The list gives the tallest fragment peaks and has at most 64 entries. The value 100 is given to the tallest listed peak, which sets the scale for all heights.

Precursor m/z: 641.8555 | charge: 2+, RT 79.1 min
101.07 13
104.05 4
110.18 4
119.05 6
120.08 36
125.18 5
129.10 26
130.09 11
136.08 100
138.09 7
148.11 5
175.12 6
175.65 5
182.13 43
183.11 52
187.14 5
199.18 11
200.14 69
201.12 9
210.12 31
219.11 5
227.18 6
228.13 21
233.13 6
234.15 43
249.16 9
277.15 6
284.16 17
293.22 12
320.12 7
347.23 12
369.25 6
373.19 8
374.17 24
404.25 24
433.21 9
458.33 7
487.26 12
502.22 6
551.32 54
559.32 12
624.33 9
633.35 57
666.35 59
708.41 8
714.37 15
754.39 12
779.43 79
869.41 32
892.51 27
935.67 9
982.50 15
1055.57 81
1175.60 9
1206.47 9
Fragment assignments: [(234.15, "y2+"), (347.23, "y3+"), (404.25, "y4+"), (551.32, "y5+"), (666.35, "y6+"), (779.43, "y7+"), (892.51, "y8+"), (1055.57, "y9+"), (228.13, "b2+"), (129.10, "y1-H2O+"), (130.09, "y1-NH3+"), (210.12, "b2-H2O+"), (373.19, "b3-H2O+"), (374.17, "b3-NH3+"), (487.26, "b4-NH3+"), (714.37, "b6-H2O+"), (101.07, "a1+"), (200.14, "a2+"), (633.35, "precursor-NH3++"), (183.11, "int LS-H2O"), (199.18, "int LI-CO"), (201.12, "int LS"), (227.18, "int LI"), (249.16, "int YL-CO"), (277.15, "int YL"), (433.21, "int IDFG"), (120.08, "F immonium"), (136.08, "Y immonium")]
Call: QVYLIDFGLSK
Est. probability: 99%
Elemental formula: C61H95N13O17
Explained intensity: 77%
Backbone bonds with an ion: 8 of 10
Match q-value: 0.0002
Protein match: non-specific serine/threonine protein kinase (Dmel\CG2577, Q9VYN5)
Order not shown by the fragments: Q1-V2, S10-K11

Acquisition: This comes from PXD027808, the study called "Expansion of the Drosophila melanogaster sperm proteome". In terms of species, the sample is from Drosophila melanogaster. For digestion, trypsin was used. Data acquired on Q Exactive.